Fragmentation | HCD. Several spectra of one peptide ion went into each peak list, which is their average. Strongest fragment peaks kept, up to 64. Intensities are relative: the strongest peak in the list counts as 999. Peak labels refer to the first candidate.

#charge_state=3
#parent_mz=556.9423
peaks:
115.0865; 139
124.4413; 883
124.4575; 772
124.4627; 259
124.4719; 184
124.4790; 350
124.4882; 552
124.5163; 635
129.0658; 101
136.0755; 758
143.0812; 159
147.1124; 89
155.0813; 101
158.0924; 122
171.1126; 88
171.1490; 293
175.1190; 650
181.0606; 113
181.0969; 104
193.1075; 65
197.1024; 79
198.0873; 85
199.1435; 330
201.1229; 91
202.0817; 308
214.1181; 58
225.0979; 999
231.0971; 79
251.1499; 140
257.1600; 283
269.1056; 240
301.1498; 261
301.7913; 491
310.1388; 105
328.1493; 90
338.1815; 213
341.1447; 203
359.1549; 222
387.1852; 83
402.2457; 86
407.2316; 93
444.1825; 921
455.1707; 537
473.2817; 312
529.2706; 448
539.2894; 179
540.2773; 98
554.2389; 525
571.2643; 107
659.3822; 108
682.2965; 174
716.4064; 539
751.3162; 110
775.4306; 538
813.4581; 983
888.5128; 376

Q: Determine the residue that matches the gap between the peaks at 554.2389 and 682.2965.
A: The gap amounts to 128.0576; the matching residue is glutamine (Q) at residue mass 128.0586.

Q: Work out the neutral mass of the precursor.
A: That works out to 1667.805 Da: (m/z − 1.00728) × 3.

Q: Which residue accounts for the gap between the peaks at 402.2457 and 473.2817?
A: Observed 71.0360, residue mass 71.0371, matched to alanine (A).

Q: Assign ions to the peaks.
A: [(175.1190, "y(1)"), (402.2457, "y(3)"), (473.2817, "y(4)"), (659.3822, "y(6)"), (716.4064, "y(7)"), (813.4581, "y(8)"), (407.2316, "y(8)²⁺"), (269.1056, "b(2)"), (455.1707, "b(4)"), (554.2389, "b(5)"), (682.2965, "b(6)"), (158.0924, "y(1)-NH3"), (257.1600, "y(2)-NH3"), (751.3162, "b(7)-H2O"), (540.2773, "internal PGSVAQ")]

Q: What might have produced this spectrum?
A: HMADVQSSPGSVAQVR - 0.99

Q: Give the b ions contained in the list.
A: b2, b4, b5 and b6.

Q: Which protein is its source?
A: DNA repair protein RadA (radA, P24554), residues 183 to 198.

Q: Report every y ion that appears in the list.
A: y1, y3, y4, y6, y7 and y8.

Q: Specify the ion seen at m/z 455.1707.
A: m/z 455.1707 is b(4): the first 4 residues (HMAD), charge 1+.